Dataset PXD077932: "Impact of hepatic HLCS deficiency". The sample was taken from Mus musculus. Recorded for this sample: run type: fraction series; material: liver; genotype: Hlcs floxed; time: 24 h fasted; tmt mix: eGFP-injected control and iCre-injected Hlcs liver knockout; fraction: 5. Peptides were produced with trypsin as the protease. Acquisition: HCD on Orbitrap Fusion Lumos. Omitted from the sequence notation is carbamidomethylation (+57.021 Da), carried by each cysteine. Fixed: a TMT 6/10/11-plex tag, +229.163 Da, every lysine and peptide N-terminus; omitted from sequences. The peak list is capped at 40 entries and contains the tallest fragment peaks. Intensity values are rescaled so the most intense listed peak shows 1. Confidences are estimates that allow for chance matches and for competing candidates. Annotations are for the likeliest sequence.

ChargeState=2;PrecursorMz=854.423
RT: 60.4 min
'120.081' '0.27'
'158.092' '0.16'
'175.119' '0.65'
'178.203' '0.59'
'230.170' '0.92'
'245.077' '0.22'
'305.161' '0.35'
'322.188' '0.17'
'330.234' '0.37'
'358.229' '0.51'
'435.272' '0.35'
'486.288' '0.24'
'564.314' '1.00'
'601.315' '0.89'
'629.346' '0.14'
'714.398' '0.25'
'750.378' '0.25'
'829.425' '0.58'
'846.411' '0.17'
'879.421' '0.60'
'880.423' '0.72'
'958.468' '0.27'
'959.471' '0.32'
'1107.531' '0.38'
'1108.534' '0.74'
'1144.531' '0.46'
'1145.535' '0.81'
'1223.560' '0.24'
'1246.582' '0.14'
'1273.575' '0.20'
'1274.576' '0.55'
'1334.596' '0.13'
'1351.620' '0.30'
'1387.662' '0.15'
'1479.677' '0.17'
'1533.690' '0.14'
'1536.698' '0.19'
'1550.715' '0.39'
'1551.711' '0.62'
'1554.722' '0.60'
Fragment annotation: 175.119 = y1 +R; 322.188 = y2 +F; 435.272 = y3 +L; 564.314 = y4 +E; 750.378 = y6 +AD; 879.421 = y7 +E; 1107.531 = y9 +LD; 358.229 = b1 +Q; 486.288 = b2 +Q; 601.315 = b3 +D; 714.398 = b4 +L; 829.425 = b5 +D; 958.468 = b6 +E; 1144.531 = b8 +AD; 1273.575 = b9 +E; 158.092 = y1-NH3; 305.161 = y2-NH3; 330.234 = a1; 245.077 = int. DE; 120.081 = immonium F; 230.170 = whole tag; 959.471 = b6 M+1
Suggested sequence: QQDLDEADELFR, probability 99%
PTMs: only the fixed ones | Calculated monoisotopic mass: 1706.8314 Da | Share of listed intensity explained: 58% | Backbone bonds with an ion: 10 of 11 | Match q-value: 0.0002 | Source protein: 7-alpha-hydroxycholest-4-en-3-one 12-alpha-hydroxylase (Cyp8b1, O88962) | Measured neutral mass: 1706.831 Da